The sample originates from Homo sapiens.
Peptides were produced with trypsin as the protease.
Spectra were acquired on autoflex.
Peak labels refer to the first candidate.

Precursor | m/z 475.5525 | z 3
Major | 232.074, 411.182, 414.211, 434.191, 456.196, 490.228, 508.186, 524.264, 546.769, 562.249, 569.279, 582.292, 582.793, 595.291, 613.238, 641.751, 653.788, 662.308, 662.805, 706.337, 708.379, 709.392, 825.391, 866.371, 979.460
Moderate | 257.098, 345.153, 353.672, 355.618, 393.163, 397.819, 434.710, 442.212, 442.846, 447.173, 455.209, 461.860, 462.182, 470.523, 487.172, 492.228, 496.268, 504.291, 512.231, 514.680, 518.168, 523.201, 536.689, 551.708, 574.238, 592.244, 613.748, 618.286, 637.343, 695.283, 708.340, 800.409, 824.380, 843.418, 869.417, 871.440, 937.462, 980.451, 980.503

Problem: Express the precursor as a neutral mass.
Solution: 1423.636 Da = 3 × (m/z − 1.00728).

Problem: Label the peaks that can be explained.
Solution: 456.196 [y3 +YHH], 569.279 [y4 +I], 706.337 [y5 +H], 353.672 [y5 2+], 866.371 [y6 +C[Carbamidomethyl]], 979.460 [y7 +L], 490.228 [y7 2+], 546.769 [y8 2+ +I], 582.292 [y9 2+ +A], 662.308 [y10 2+ +C[Carbamidomethyl]], 414.211 [int HIY], 524.264 [int ILC[Carbamidomethyl]H], 574.238 [int C[Carbamidomethyl]HIY], 582.793 [y9 2+ 13C]

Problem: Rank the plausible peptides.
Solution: TC[Carbamidomethyl]AILC[Carbamidomethyl]HIYHH
Confidence: 99%

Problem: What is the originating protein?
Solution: Eukaryotic translation initiation factor 3 subunit C-like protein (EIF3CL, B5ME19), residues 567 to 577 (other genes whose proteins hold it: 1).

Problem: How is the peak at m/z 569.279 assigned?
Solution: Ion y4 is the peak at m/z 569.279: the last 4 residues (IYHH), charge 1+.